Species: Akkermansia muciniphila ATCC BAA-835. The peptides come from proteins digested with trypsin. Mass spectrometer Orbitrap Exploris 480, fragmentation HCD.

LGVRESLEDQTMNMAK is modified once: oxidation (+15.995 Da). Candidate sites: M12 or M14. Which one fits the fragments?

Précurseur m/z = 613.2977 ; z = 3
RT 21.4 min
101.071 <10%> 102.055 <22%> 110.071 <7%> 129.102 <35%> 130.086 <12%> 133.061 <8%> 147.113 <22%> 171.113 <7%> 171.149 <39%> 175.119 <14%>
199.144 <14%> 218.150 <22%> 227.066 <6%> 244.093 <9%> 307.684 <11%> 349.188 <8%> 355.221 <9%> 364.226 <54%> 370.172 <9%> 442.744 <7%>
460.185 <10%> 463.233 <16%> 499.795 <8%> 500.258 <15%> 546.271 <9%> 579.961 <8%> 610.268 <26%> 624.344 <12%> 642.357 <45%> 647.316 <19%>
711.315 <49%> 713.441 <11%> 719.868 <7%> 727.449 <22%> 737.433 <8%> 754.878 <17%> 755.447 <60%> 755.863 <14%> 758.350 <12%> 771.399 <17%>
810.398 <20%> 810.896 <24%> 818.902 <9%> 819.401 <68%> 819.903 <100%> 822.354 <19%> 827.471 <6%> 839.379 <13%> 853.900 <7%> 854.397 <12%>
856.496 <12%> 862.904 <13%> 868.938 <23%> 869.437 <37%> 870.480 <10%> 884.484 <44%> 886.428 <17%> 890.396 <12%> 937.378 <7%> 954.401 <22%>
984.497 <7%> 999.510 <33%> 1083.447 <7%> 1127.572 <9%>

The site that agrees with y3 at 349.188 and y4 at 463.233 is M12 and not M14. Localized to M12: LGVRESLEDQTM[Oxidation]NMAK.

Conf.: 0.98
What each peak is: {"101.071": "immonium Q", "102.055": "immonium E", "129.102": "y1-18", "130.086": "y1-17", "147.113": "y1", "171.113": "b2", "218.150": "y2", "349.188": "y3", "442.744": "b8^2", "463.233": "y4", "500.258": "b9^2", "546.271": "y5-64", "610.268": "y5", "624.344": "b6-18", "642.357": "b6", "647.316": "y6-64", "711.315": "y6", "727.449": "a7", "737.433": "b7-18", "755.447": "b7", "822.354": "y7-17", "839.379": "y7", "853.900": "y15-18^2", "854.397": "y15-18^2 M+1", "862.904": "y15^2", "884.484": "b8", "937.378": "y8-17", "954.401": "y8", "999.510": "b9", "1083.447": "y9", "1127.572": "b10"}